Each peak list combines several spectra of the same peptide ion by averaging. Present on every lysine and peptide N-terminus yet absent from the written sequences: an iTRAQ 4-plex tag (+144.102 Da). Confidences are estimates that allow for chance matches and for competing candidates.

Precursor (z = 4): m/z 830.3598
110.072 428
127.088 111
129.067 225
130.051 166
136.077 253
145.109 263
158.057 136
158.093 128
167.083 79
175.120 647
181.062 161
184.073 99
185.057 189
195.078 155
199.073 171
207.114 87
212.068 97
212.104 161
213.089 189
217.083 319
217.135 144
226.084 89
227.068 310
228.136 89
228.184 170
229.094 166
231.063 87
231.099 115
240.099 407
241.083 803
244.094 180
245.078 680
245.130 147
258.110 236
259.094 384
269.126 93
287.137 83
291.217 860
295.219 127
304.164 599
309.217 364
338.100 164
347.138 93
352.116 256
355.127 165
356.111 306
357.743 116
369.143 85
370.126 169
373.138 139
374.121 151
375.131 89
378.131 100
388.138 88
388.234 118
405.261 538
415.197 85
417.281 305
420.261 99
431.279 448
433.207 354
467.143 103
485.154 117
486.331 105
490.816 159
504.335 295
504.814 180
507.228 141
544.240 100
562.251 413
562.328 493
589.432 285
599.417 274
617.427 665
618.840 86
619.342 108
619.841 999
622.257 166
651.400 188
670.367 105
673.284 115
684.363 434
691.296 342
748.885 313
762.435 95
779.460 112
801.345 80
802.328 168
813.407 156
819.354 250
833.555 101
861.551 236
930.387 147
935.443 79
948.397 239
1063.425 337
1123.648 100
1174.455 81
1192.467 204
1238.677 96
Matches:
* KSLPFFDDEEEEDEQEDEQEEEER - 99%
Modifications: only the fixed ones | Calculated monoisotopic mass: 3317.4099 Da | Share of listed intensity explained: 67% | Order not shown by the fragments: K1-L3, E12-D13, E14-Q15
Peak labels: 145.109 = cleaved tag, 158.093 = y(1)-NH3, 175.120 = y(1), 217.083 = internal DE-CO, 217.135 = internal PF-CO, 227.068 = internal DE-H2O, 231.063 = internal DD, 231.099 = internal EE-CO, 240.099 = internal EQ-H2O, 241.083 = internal EE-H2O, 245.078 = internal DE, 245.130 = internal PF, 258.110 = internal EQ, 259.094 = internal EE, 287.137 = y(2)-NH3, 304.164 = y(2), 309.217 = b(3)²⁺, 355.127 = internal DEQ-H2O, 356.111 = internal DEE-H2O, 357.743 = b(4)²⁺, 370.126 = internal EEE-H2O, 373.138 = internal DEQ, 374.121 = internal DEE, 378.131 = internal FDD, 388.138 = internal EEE, 415.197 = y(3)-H2O, 431.279 = b(5)²⁺, 433.207 = y(3), 486.331 = b(2)-H2O, 504.814 = b(6)²⁺, 507.228 = internal PFFD, 544.240 = y(4)-H2O, 562.251 = y(4), 562.328 = b(7)²⁺, 589.432 = a(3), 599.417 = b(3)-H2O, 617.427 = b(3), 619.841 = b(8)²⁺, 622.257 = internal PFFDD, 673.284 = y(5)-H2O, 684.363 = b(9)²⁺, 691.296 = y(5), 748.885 = b(10)²⁺, 801.345 = y(6)-H2O, 802.328 = y(6)-NH3, 813.407 = b(11)²⁺, 819.354 = y(6), 833.555 = a(5), 861.551 = b(5), 930.387 = y(7)-H2O, 935.443 = b(13)²⁺, 948.397 = y(7), 1063.425 = y(8), 1123.648 = b(7), 1174.455 = y(9)-H2O, 1192.467 = y(9), 1238.677 = b(8)

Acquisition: Sample origin: Plasmodium falciparum. Note that fragmentation was by HCD.